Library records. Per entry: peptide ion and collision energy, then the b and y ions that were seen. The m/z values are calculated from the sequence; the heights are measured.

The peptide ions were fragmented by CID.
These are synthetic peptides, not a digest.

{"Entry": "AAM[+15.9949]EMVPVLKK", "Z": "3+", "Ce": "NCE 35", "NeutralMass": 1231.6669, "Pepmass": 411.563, "mzs": [138.108, 143.081, 147.113, 244.184, 275.208, 290.117, 292.710, 342.244, 388.292, 419.159, 472.286, 487.360, 543.788, 545.804, 550.200, 581.322, 584.413, 649.268, 683.481, 746.321, 814.522, 845.390, 943.565, 958.474], "intensities": [1, 4, 1, 1, 1, 2, 49, 3, 13, 2, 9, 5, 1, 100, 29, 16, 44, 15, 1, 1, 1, 1, 1, 1], "annotation": ["y2^2+", "b2", "y1", "y4^2+", "y2", "b3", "y5^2+", "y6^2+", "y3", "b4", "y8^2+", "y4", "b10^2+", "y9^2+", "b5", "y10^2+", "y5", "b6", "y6", "b7", "y7", "b8", "y8", "b9"]}

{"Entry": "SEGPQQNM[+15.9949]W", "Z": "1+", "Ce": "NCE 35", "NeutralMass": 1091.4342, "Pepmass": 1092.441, "mzs": [352.133, 371.156, 466.175, 499.215, 594.234, 627.273, 722.293, 741.316, 819.345, 876.367, 888.352, 1005.409], "intensities": [1, 1, 4, 2, 8, 11, 2, 8, 30, 100, 25, 1], "annotation": ["y2", "b4", "y3", "b5", "y4", "b6", "y5", "b7", "y6", "y7", "b8", "y8"]}

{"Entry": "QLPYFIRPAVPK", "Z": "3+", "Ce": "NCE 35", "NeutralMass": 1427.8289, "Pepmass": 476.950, "mzs": [147.113, 242.150, 244.166, 256.166, 334.216, 339.203, 343.234, 390.758, 414.271, 464.292, 502.266, 508.290, 511.324, 545.824, 593.343, 594.350, 641.869, 649.334, 650.892, 667.425, 780.509, 927.577, 1090.641, 1185.678], "intensities": [1, 4, 5, 1, 4, 1, 1, 5, 1, 6, 1, 1, 2, 5, 3, 100, 8, 1, 1, 1, 1, 1, 1, 1], "annotation": ["y1", "b2", "y2", "y5^2+", "y6^2+", "b3", "y3", "y7^2+", "y4", "y8^2+", "b4", "b8^2+", "y5", "y9^2+", "b10^2+", "y10^2+", "b11^2+", "b5", "y11^2+", "y6", "y7", "y8", "y9", "b10"]}

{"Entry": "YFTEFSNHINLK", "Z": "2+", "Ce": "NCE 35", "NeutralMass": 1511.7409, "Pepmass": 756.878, "mzs": [260.197, 311.139, 374.240, 412.187, 413.233, 487.324, 513.719, 541.229, 551.288, 570.261, 601.812, 624.383, 627.283, 675.346, 683.825, 688.298, 738.426, 775.330, 825.458, 889.373, 972.526, 1026.432, 1101.569, 1139.516, 1202.616, 1253.559, 1349.685, 1366.643], "intensities": [4, 15, 22, 9, 3, 32, 3, 7, 5, 2, 100, 19, 2, 27, 4, 5, 29, 1, 63, 2, 72, 19, 29, 34, 47, 15, 3, 26], "annotation": ["y2", "b2", "y3", "b3", "y7^2+", "y4", "b8^2+", "b4", "y9^2+", "b9^2+", "y10^2+", "y5", "b10^2+", "y11^2+", "b11^2+", "b5", "y6", "b6", "y7", "b7", "y8", "b8", "y9", "b9", "y10", "b10", "y11", "b11"]}

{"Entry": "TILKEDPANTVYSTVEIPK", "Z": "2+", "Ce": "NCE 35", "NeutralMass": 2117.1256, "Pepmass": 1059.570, "mzs": [328.223, 357.250, 456.318, 486.292, 518.290, 542.288, 585.361, 591.822, 661.354, 673.354, 686.408, 700.388, 767.393, 773.440, 797.440, 868.477, 881.449, 895.962, 936.504, 937.991, 952.504, 982.520, 986.517, 1009.046, 1035.572, 1083.568, 1136.620, 1182.636, 1250.663, 1321.700, 1345.700, 1418.753, 1432.732, 1533.780, 1632.848, 1662.822, 1761.891, 1790.917, 1874.975, 1904.001, 1972.027], "intensities": [2, 7, 11, 15, 5, 11, 25, 3, 3, 6, 20, 55, 4, 10, 7, 9, 18, 23, 25, 20, 39, 10, 7, 3, 16, 3, 9, 13, 9, 4, 11, 100, 12, 42, 7, 27, 6, 3, 25, 2, 1], "annotation": ["b3", "y3", "b4", "y4", "y9^2+", "b10^2+", "y5", "b11^2+", "y12^2+", "b12^2+", "y6", "b6", "y14^2+", "y7", "b7", "b8", "b16^2+", "y16^2+", "y8", "b17^2+", "y17^2+", "b9", "b18^2+", "y18^2+", "y9", "b10", "y10", "b11", "y11", "y12", "b12", "y13", "b13", "y14", "b15", "y15", "b16", "y16", "b17", "y17", "b18"]}

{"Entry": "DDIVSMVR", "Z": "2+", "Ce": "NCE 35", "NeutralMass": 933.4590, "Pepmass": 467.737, "mzs": [175.119, 231.061, 274.187, 296.168, 344.145, 352.710, 405.228, 443.214, 492.260, 530.246, 591.328, 661.286, 704.412, 760.355, 819.439], "intensities": [4, 9, 8, 1, 51, 11, 11, 53, 80, 8, 100, 3, 20, 6, 1], "annotation": ["y1", "b2", "y2", "y5^2+", "b3", "y6^2+", "y3", "b4", "y4", "b5", "y5", "b6", "y6", "b7", "y7"]}

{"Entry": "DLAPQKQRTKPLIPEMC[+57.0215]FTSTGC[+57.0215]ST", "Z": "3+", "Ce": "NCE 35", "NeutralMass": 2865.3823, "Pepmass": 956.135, "mzs": [300.155, 327.184, 367.128, 391.214, 397.208, 424.150, 469.264, 519.788, 525.197, 525.267, 612.229, 632.362, 653.362, 688.904, 713.277, 745.446, 781.420, 793.972, 858.494, 860.345, 914.918, 924.014, 937.521, 965.441, 1004.029, 1020.376, 1038.569, 1043.492, 1077.564, 1107.521, 1128.087, 1151.417, 1166.664, 1171.569, 1171.603, 1222.127, 1235.598, 1250.638, 1263.717, 1280.459, 1284.124, 1319.643, 1330.653, 1374.169, 1376.801, 1377.512, 1489.885, 1490.596, 1603.680, 1700.733, 1715.980, 1828.828, 1929.875], "intensities": [1, 1, 1, 1, 1, 1, 1, 1, 2, 2, 2, 5, 1, 6, 3, 100, 3, 3, 8, 3, 2, 6, 1, 2, 6, 4, 1, 1, 12, 2, 17, 2, 2, 16, 16, 13, 1, 14, 1, 1, 23, 4, 9, 1, 1, 34, 1, 3, 1, 1, 1, 1, 1], "annotation": ["b3", "b6^2+", "y3", "b7^2+", "b4", "y4", "b8^2+", "b9^2+", "y5", "b5", "y6", "b11^2+", "b6", "b12^2+", "y7", "b13^2+", "b7", "b14^2+", "b15^2+", "y8", "y16^2+", "b16^2+", "b8", "y17^2+", "b17^2+", "y9", "b9", "y18^2+", "b18^2+", "y19^2+", "b19^2+", "y10", "b10", "y20^2+", "b20^2+", "b21^2+", "y21^2+", "b22^2+", "b11", "y11", "y22^2+", "y23^2+", "b23^2+", "b24^2+", "b12", "y12", "b13", "y13", "y14", "y15", "b15", "y16", "y17"]}

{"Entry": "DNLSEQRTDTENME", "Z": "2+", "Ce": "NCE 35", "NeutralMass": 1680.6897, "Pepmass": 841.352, "mzs": [279.101, 343.161, 393.144, 422.201, 430.193, 498.209, 522.186, 530.239, 559.236, 562.238, 623.234, 645.284, 670.275, 687.294, 702.305, 726.817, 738.261, 767.826, 783.839, 843.396, 944.443, 995.410, 1059.470, 1123.468, 1160.518, 1252.511, 1289.560, 1339.543, 1403.603, 1452.627, 1534.644], "intensities": [4, 3, 6, 1, 2, 1, 3, 1, 1, 1, 7, 3, 3, 3, 20, 7, 4, 100, 5, 1, 6, 6, 10, 6, 10, 3, 19, 7, 10, 1, 1], "annotation": ["y2", "b3", "y3", "b7^2+", "b4", "y8^2+", "y4", "b9^2+", "b5", "y9^2+", "y5", "b11^2+", "y11^2+", "b6", "b12^2+", "y12^2+", "y6", "b13^2+", "y13^2+", "b7", "b8", "y8", "b9", "y9", "b10", "y10", "b11", "y11", "b12", "y12", "b13"]}

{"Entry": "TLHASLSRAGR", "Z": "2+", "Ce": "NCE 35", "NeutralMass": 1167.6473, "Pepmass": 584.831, "mzs": [175.119, 215.139, 232.140, 303.178, 312.179, 330.201, 352.198, 373.717, 409.236, 423.235, 433.746, 459.279, 469.264, 477.765, 497.775, 510.267, 534.307, 546.311, 623.351, 659.395, 710.383, 746.427, 817.464, 866.484, 937.521, 954.523, 994.543], "intensities": [7, 2, 3, 10, 1, 2, 42, 3, 8, 17, 2, 6, 73, 100, 8, 9, 19, 19, 5, 8, 4, 27, 24, 10, 15, 6, 34], "annotation": ["y1", "b2", "y2", "y3", "b6^2+", "y6^2+", "b3", "y7^2+", "y8^2+", "b4", "b8^2+", "y4", "b9^2+", "y9^2+", "b10^2+", "b5", "y10^2+", "y5", "b6", "y6", "b7", "y7", "y8", "b8", "b9", "y9", "b10"]}

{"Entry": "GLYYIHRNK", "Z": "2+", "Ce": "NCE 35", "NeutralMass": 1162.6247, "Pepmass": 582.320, "mzs": [171.113, 261.156, 334.176, 334.204, 374.195, 415.735, 417.257, 452.245, 497.239, 497.267, 509.267, 554.316, 610.324, 667.400, 747.382, 830.463, 903.484, 993.526, 1017.526, 1106.611], "intensities": [1, 7, 27, 27, 2, 15, 26, 9, 81, 81, 25, 100, 6, 31, 19, 22, 13, 8, 8, 1], "annotation": ["b2", "y2", "b3", "y5^2+", "b6^2+", "y6^2+", "y3", "b7^2+", "b4", "y7^2+", "b8^2+", "y4", "b5", "y5", "b6", "y6", "b7", "y7", "b8", "y8"]}

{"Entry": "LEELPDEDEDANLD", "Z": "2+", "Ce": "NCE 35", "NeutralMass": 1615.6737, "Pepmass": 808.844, "mzs": [243.134, 247.129, 361.172, 372.177, 432.209, 485.261, 547.236, 582.313, 676.278, 697.340, 791.305, 826.383, 920.348, 941.410, 1035.375, 1070.452, 1132.428, 1185.479, 1245.512, 1256.516, 1370.559, 1374.554], "intensities": [6, 2, 5, 14, 3, 48, 6, 2, 36, 4, 72, 37, 5, 9, 2, 18, 100, 8, 5, 16, 38, 1], "annotation": ["b2", "y2", "y3", "b3", "y4", "b4", "y5", "b5", "y6", "b6", "y7", "b7", "y8", "b8", "y9", "b9", "y10", "b10", "y11", "b11", "b12", "y12"]}

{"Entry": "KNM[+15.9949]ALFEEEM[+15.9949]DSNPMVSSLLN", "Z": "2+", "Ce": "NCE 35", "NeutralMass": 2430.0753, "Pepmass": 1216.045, "mzs": [359.229, 390.181, 446.261, 461.218, 533.293, 574.302, 628.270, 632.361, 721.370, 729.300, 763.402, 786.321, 850.413, 860.455, 900.368, 949.902, 974.498, 979.455, 993.418, 1036.934, 1061.530, 1093.476, 1108.498, 1150.018, 1176.557, 1255.533, 1323.592, 1370.560, 1452.635, 1457.592, 1571.635, 1581.677, 1668.688, 1710.720, 1799.729, 1857.788, 1898.797, 1970.872, 1985.829], "intensities": [1, 1, 2, 3, 9, 10, 1, 7, 12, 4, 2, 3, 11, 29, 5, 14, 10, 17, 10, 13, 13, 38, 27, 100, 26, 10, 9, 15, 10, 13, 53, 6, 5, 8, 14, 7, 44, 1, 7], "annotation": ["y3", "b3", "y4", "b4", "y5", "b5", "b10^2+", "y6", "b6", "b12^2+", "y7", "b13^2+", "b7", "y8", "b15^2+", "b16^2+", "y9", "b8", "b17^2+", "b18^2+", "y10", "b19^2+", "b9", "b20^2+", "y11", "b10", "y12", "b11", "y13", "b12", "b13", "y14", "b14", "y15", "b15", "y16", "b16", "y17", "b17"]}